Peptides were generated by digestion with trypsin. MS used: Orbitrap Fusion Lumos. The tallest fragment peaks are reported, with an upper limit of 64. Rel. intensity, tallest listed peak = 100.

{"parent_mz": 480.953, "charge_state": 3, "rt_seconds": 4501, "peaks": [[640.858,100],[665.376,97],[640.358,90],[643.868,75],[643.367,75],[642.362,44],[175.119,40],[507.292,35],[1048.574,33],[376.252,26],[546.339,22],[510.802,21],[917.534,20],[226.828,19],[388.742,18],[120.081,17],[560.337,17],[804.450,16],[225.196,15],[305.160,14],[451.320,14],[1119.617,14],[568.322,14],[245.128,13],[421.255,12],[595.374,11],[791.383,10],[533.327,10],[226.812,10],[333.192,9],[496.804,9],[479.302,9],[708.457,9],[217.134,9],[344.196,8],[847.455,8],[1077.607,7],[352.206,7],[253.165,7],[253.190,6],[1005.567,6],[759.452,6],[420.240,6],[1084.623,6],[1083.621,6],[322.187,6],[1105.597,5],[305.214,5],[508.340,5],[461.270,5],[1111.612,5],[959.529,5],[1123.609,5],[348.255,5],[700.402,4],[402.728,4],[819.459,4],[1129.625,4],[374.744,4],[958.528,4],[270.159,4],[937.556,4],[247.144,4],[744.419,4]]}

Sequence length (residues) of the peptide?
A total of 9 residues.

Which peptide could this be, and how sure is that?
[TMTpro]-AMLRPFVFR
Probability: 99%
Other contenders: none in contention

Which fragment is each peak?
y5 at 665.376, y1 at 175.119, b2 at 507.292, y8-NH3 at 1048.574, b1 at 376.252, b6++ at 510.802, y7-NH3 at 917.534, b4++ at 388.742, imm F at 120.081, b7++ at 560.337, y6-NH3 at 804.450, y2-NH3 at 305.160, y4 at 568.322, y3 at 421.255, y5++ at 333.192, a2 at 479.302, internal PFV at 344.196, b4-NH3 at 759.452, y2 at 322.187, intact tag at 305.214, a1 at 348.255, y6-NH3++ at 402.728

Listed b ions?
b1, b2, b4, b6 and b7.